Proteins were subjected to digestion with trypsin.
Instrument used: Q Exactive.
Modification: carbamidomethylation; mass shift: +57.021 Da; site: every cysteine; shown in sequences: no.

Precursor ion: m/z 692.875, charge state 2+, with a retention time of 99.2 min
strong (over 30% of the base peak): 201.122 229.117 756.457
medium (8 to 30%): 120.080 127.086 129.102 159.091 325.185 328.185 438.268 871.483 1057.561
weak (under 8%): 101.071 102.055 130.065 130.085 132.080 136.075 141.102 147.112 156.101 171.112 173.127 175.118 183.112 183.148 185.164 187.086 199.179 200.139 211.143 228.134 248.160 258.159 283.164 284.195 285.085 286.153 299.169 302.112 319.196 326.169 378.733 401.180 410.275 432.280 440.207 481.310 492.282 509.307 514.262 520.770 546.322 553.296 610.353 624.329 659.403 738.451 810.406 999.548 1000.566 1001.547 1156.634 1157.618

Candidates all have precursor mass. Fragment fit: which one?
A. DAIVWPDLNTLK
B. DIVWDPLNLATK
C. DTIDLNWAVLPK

B
Matched ions (b and y): 1 for A, 14 for B and 1 for C.

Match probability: 99%
Fragment assignments:
147.112 → y1
248.160 → y2
319.196 → y3
432.280 → y4
546.322 → y5
659.403 → y6
756.457 → y7
378.733 → y7++
871.483 → y8
1057.561 → y9
1156.634 → y10
229.117 → b2
328.185 → b3
514.262 → b4
129.102 → y1-H2O
130.085 → y1-NH3
738.451 → y7-H2O
520.770 → y9-NH3++
201.122 → a2
183.148 → int(PL-CO)
200.139 → int(LN-CO)
211.143 → int(PL)
228.134 → int(LN)
258.159 → int(VW-CO)
286.153 → int(VW)
299.169 → int(NLA)
302.112 → int(WD)
325.185 → int(PLN)
326.169 → int(DPL)
401.180 → int(VWD)
438.268 → int(PLNL)
509.307 → int(PLNLA)
610.353 → int(PLNLAT)
159.091 → immonium W